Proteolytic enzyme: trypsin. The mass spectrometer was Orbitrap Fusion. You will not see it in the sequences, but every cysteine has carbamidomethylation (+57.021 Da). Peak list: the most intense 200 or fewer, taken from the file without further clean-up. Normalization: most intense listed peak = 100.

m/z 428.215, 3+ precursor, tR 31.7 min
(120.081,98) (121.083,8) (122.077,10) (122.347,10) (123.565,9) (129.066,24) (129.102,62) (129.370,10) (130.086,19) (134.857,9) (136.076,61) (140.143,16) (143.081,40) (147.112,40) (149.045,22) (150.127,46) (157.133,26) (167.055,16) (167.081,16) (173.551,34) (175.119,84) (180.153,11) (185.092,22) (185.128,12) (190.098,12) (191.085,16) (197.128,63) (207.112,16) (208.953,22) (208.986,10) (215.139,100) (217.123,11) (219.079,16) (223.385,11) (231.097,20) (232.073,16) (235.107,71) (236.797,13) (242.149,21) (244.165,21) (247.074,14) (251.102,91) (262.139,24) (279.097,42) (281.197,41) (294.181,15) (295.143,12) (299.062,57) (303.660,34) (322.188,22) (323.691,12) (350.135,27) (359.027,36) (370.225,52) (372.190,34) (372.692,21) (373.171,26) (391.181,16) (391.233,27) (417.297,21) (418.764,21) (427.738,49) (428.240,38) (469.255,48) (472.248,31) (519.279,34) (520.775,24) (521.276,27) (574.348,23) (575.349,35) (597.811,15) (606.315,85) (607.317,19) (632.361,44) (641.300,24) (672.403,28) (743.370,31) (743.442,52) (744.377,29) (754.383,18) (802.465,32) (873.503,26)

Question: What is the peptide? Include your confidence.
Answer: MDYAAVLKEDK
ID confidence: confident

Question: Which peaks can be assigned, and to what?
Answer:
129.102  y1-18
130.086  y1-17
136.076  Imm-Y
147.112  y1
219.079  a2
247.074  b2
262.139  y2
373.171  y3-18
391.181  y3
519.279  y4
632.361  y5
802.465  y7
873.503  y8

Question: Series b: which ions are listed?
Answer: b2.

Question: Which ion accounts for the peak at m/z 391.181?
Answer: The identity of the m/z 391.181 peak is y3: the last 3 residues (EDK), charge 1+.

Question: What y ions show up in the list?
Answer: y1, y2, y3, y4, y5, y7 and y8.

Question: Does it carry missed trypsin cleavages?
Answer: Yes: after K8 (1 in all).